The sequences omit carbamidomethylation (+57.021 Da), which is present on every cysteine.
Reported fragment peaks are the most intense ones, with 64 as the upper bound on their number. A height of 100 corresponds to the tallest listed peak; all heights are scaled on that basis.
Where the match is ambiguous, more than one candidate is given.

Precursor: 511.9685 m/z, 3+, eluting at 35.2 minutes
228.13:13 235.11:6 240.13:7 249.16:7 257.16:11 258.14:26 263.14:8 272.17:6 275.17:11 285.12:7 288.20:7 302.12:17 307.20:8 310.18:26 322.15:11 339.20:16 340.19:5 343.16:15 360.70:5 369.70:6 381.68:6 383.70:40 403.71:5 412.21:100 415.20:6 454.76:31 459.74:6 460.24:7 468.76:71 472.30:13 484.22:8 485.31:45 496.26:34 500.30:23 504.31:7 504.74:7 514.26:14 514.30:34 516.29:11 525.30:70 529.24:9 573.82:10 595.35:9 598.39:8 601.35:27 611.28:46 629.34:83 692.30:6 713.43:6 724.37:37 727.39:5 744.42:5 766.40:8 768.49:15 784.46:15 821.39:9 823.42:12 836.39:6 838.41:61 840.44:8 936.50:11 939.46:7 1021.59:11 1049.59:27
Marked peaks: 275.17 is y2, 485.31 is y4, 598.39 is y5, 500.30 is b4, 629.34 is b5, 766.40 is b6, 383.70 is b6 2+, 823.42 is b7, 412.21 is b7 2+, 936.50 is b8, 468.76 is b8 2+, 1049.59 is b9, 525.30 is b9 2+, 573.82 is b10 2+, 257.16 is y2-H2O, 258.14 is y2-NH3, 460.24 is b8-NH3 2+, 516.29 is b9-H2O 2+, 472.30 is a4, 601.35 is a5, 1021.59 is a9, 339.20 is int PIQ
Peptide: RVPFEHGLLPIQK
Conf.: 0.99
PTMs: none
Molecular formula: C72H116N20O17
Calculated mass: 1532.8827 Da
Precursor mass error: +0.6 ppm
Share of listed intensity explained: 53%
Bond coverage: 8 of 12
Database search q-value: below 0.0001

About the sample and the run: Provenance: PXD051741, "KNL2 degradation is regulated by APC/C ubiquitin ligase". The sample analysed here came from Arabidopsis thaliana. Sample conditions: extract: IgG bead affinity purification, in-gel tryptic digest. The digesting enzyme was trypsin. The instrument in this experiment was maXis.